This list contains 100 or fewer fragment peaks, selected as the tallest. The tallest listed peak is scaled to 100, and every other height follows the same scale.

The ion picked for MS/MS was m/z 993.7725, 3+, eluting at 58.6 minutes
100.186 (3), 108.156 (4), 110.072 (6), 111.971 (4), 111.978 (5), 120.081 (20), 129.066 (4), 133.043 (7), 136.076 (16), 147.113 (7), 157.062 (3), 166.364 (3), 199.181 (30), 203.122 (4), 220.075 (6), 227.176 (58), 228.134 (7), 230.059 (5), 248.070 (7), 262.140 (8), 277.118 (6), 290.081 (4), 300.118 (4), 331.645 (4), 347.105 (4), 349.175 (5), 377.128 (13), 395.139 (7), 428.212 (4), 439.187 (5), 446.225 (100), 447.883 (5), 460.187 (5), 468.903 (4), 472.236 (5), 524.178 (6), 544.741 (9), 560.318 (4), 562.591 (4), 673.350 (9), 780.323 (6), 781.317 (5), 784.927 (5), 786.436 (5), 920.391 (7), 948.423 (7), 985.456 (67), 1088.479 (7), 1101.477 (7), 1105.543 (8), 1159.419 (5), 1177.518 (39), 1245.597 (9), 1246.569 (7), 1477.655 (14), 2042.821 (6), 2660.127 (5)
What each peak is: 110.07 H immonium, 120.08 F immonium, 133.04 a1, 136.08 Y immonium, 147.11 y1, 220.08 a2, 228.13 int. VAG, 230.06 b2-H2O, 248.07 b2, 377.13 b3-H2O, 395.14 b3, 472.24 y4, 524.18 b4, 985.46 y9
Assignment: C(cam)SFEVAGYDLGM(ox)GVTYLDPNSSQMGHK, 90%
Modified residues: carbamidomethylation on C1 and oxidation on M12 | Monoisotopic mass: 2978.2885 Da | Bond coverage: 6 of 26 | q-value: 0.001 | Source protein: Ornithine carbamoyltransferase (argF, S6A930) | Location: 70-96 | Observed mass: 2978.296 Da | Order not fixed by the main ion series: C1-S2, V5-D18, P19-Q23, M24-H26
Likely co-fragmented peptide: ILVPDSAHGTNPASAAMVGC(cam)EIINIPSDK/3 at m/z 993.16, with 227.18 b2, 262.14 y2, 349.18 y3, 446.23 y4, 673.35 y6, 786.44 y7

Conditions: Recorded for this sample: organism: Treponema pedis; material: cell pellet. The digest was prepared with trypsin. Instrument = Q Exactive.